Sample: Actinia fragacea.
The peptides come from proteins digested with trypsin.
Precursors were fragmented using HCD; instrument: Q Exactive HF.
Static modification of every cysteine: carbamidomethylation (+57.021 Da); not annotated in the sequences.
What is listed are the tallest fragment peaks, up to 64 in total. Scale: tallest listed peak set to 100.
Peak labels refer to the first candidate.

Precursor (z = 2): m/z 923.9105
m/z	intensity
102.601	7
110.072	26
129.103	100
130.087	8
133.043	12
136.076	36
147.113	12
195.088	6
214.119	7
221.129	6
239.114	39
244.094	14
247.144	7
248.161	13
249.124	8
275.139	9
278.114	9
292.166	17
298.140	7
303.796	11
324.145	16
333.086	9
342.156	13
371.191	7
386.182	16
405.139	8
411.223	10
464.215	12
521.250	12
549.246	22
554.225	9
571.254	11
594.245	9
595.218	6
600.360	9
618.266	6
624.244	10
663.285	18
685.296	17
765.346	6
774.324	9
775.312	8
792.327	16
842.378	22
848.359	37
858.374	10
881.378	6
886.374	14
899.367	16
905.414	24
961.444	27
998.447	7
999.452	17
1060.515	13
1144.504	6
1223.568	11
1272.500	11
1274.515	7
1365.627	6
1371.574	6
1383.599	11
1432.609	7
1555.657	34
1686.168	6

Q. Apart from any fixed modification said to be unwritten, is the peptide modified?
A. No, none to report.

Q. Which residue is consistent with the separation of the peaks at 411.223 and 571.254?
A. The residue matching the gap of 160.031 is cysteine (C) with carbamidomethylation, residue mass 160.031.

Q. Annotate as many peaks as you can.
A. 147.113 [y1 +K], 248.161 [y2 +T], 411.223 [y3 +Y], 571.254 [y4 +C], 685.296 [y5 +N], 848.359 [y6 +Y], 961.444 [y7 +I], 1060.515 [y8 +V], 1223.568 [y9 +Y], 1383.599 [y10 +C], 1555.657 [y12 +GD], 842.378 [y13^2 +K], 292.166 [b2 +YK], 464.215 [b4 +GD], 624.244 [b5 +C], 886.374 [b7 +YV], 999.452 [b8 +I], 129.103 [y1-18], 130.087 [y1-17], 554.225 [y4-17], 275.139 [b2-17], 1144.504 [b9-18], 333.086 [int. GDC], 133.043 [immonium C(cam)], 136.076 [immonium Y]

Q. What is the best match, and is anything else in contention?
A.
1. YKGDCYVIYNCYTK: 0.99

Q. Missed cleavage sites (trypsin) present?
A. 1 (after K2).

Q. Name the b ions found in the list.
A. b2, b4, b5, b7 and b8.

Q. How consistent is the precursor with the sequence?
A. The calculated m/z is 923.9106, so the error is -0.1 ppm.

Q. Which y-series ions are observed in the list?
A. y1, y2, y3, y4, y5, y6, y7, y8, y9, y10, y12 and y13.